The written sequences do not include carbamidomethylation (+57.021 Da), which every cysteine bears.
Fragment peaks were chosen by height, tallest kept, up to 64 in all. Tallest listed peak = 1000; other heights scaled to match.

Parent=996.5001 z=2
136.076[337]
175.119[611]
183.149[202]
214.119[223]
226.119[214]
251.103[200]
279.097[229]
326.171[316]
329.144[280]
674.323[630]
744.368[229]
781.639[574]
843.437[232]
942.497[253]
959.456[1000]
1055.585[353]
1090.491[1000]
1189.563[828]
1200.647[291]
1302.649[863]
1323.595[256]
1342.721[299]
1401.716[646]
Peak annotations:
- 175.119: y1
- 674.323: y5
- 959.456: y8
- 1090.491: y9
- 1189.563: y10
- 1302.649: y11
- 1401.716: y12
- 214.119: b2
- 329.144: b3
- 251.103: internal-DY-CO
- 279.097: internal-DY
- 136.076: imm Y
Proposed peptide: NVDYVVLVMGLDQNQER (0.99)
Modified residues: none
Formula: C85H138N24O29S
Monoisotopic mass: 1990.9782 Da
Error: +3.7 ppm
Cleavages seen: 9 of 16
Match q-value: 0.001
Stretches of unproven order: N1-V2, Y4-V5, G10-D12, Q13-E16

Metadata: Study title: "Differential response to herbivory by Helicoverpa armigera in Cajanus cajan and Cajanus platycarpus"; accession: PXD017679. Taxonomy: Cajanus cajan. Conditions of this sample: material: leaf. Protein digestion was performed with trypsin. What were the spectra measured on? Q Exactive HF.